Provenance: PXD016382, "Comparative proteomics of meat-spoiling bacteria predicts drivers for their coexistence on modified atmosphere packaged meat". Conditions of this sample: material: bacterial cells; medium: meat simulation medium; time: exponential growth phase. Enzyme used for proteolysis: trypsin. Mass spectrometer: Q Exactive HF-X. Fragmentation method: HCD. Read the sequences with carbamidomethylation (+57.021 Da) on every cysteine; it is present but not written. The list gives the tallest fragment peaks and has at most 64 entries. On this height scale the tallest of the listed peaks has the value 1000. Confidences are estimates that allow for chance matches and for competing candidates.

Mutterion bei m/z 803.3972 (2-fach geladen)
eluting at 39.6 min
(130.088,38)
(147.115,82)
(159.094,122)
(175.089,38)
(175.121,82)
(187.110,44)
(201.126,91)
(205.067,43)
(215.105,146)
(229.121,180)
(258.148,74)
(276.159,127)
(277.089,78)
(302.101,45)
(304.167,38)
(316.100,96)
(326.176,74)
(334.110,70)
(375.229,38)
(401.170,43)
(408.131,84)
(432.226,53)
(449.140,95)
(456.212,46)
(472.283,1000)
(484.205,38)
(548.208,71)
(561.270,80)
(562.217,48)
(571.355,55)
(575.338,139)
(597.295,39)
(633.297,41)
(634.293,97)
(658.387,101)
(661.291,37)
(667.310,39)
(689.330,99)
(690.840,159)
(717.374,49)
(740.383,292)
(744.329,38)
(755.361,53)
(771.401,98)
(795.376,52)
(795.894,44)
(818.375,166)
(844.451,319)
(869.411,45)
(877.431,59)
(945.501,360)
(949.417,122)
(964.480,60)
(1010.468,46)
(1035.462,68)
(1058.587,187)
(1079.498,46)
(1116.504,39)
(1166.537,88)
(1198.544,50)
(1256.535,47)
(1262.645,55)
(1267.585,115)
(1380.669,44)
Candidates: {"VDEGM(ox)LTGESVPVEK": "near certain, 99%"}
Modified residues: oxidation on M5
Theoretical neutral mass: 1604.7604 Da
Precursor mass error: +12.1 ppm
Matched intensity: 58%
Bond coverage: 12 of 14
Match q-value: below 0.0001
Precursor neutral mass: 1604.780 Da
Matched peaks: y1 +K at 147.115, y2 +E at 276.159, y3 +V at 375.229, y4 +P at 472.283, y5 +V at 571.355, y6 +S at 658.387, y8 +GE at 844.451, y9 +T at 945.501, y10 +L at 1058.587, y12 +GM(ox) at 1262.645, b2 +VD at 215.105, b4 +EG at 401.170, b5 +M(ox) at 548.208, b6 +L at 661.291, y1-NH3 at 130.088, y2-H2O at 258.148, b6-CH4SO at 597.295, b7-H2O at 744.329, b11-H2O at 1116.504, a2 at 187.110, a6 at 633.297, precursor-CH4SO^2+ at 771.401, internal VE-CO at 201.126, internal GM(ox) at 205.067, internal VE at 229.121, internal DEG at 302.101, internal EGM(ox)-H2O at 316.100, internal PVE at 326.176, internal EGM(ox) at 334.110, internal DEGM(ox) at 449.140
Another precursor seems to contribute: IGETHEGASQMDWM(ox)EQEQER (3+), giving y1 at 175.121, y2 at 304.167, y3 at 432.226, y4 at 561.270, b6 at 667.310, y5 at 689.330, b8 at 795.376, y6 at 818.375, b10 at 1010.468, b12 at 1256.535